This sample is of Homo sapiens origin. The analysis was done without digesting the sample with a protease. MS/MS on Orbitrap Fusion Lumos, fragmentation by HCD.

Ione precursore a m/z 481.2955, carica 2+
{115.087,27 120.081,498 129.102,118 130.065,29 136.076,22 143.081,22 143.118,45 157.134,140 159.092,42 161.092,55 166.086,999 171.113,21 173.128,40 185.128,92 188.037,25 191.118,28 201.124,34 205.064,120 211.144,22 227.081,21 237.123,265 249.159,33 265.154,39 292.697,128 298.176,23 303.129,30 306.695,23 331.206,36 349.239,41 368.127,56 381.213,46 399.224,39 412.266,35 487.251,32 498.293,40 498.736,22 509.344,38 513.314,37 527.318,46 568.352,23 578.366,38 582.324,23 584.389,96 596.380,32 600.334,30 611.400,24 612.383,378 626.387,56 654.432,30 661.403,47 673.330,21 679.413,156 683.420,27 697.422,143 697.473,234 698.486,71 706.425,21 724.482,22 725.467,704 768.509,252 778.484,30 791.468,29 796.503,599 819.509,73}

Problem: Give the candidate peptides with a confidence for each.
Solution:
* AAIRTVIAF, high

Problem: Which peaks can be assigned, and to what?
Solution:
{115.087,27[a2] 120.081,498[F immonium] 129.102,118[?] 130.065,29[?] 136.076,22[?] 143.081,22[b2] 143.118,45[?] 157.134,140[AI-CO internal] 159.092,42[?] 161.092,55[?] 166.086,999[y1] 171.113,21[?] 173.128,40[TV-CO internal] 185.128,92[AI internal] 188.037,25[?] 191.118,28[?] 201.124,34[TV internal] 205.064,120[?] 211.144,22[?] 227.081,21[?] 237.123,265[y2] 249.159,33[?] 265.154,39[?] 292.697,128[?] 298.176,23[?] 303.129,30[?] 306.695,23[b6++] 331.206,36[?] 349.239,41[?] 368.127,56[?] 381.213,46[?] 399.224,39[?] 412.266,35[b4] 487.251,32[?] 498.293,40[?] 498.736,22[?] 509.344,38[?] 513.314,37[b5] 527.318,46[?] 568.352,23[?] 578.366,38[?] 582.324,23[?] 584.389,96[a6] 596.380,32[?] 600.334,30[?] 611.400,24[?] 612.383,378[b6] 626.387,56[?] 654.432,30[?] 661.403,47[?] 673.330,21[?] 679.413,156[?] 683.420,27[?] 697.422,143[?] 697.473,234[a7] 698.486,71[?] 706.425,21[y6] 724.482,22[?] 725.467,704[b7] 768.509,252[a8] 778.484,30[?] 791.468,29[?] 796.503,599[b8] 819.509,73[y7]}
Likely also present: GLKPLSTVF/2 at m/z 481.29, with b2 171.113, y2 265.154, b5 509.344, b6 596.380, b7 697.422, y7 791.468